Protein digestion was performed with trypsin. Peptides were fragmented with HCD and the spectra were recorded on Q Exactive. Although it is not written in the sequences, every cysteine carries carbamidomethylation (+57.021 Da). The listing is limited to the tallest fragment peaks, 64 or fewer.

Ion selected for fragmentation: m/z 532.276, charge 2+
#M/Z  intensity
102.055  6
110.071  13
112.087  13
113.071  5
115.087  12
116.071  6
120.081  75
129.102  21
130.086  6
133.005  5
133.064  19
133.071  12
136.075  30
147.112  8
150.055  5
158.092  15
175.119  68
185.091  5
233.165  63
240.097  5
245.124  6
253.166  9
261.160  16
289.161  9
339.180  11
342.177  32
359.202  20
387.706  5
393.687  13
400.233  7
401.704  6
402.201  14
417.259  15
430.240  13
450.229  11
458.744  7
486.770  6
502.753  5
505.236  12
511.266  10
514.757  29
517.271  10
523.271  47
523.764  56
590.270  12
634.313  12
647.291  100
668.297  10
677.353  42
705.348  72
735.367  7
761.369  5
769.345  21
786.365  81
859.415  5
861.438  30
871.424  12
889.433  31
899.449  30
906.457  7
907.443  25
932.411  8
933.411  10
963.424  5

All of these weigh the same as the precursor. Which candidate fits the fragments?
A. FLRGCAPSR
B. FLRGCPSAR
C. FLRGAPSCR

Best fit: A

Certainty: very strong, 99%
Identified fragments: 112.087 -> imm(R-17), 120.081 -> imm(F), 158.092 -> y1-17, 175.119 -> y1, 185.091 -> internal PS, 233.165 -> a2, 245.124 -> y2-17, 261.160 -> b2, 342.177 -> y3-17, 359.202 -> y3, 393.687 -> y7-17^2, 400.233 -> b3-17, 401.704 -> b7^2, 402.201 -> y7^2, 417.259 -> b3, 430.240 -> y4, 450.229 -> y8-17^2, 458.744 -> y8^2, 523.271 -> parent-18^2, 523.764 -> parent-17^2, 590.270 -> y5, 634.313 -> b5, 647.291 -> y6, 677.353 -> a6, 705.348 -> b6, 786.365 -> y7-17, 861.438 -> a8, 871.424 -> b8-18, 889.433 -> b8, 899.449 -> y8-17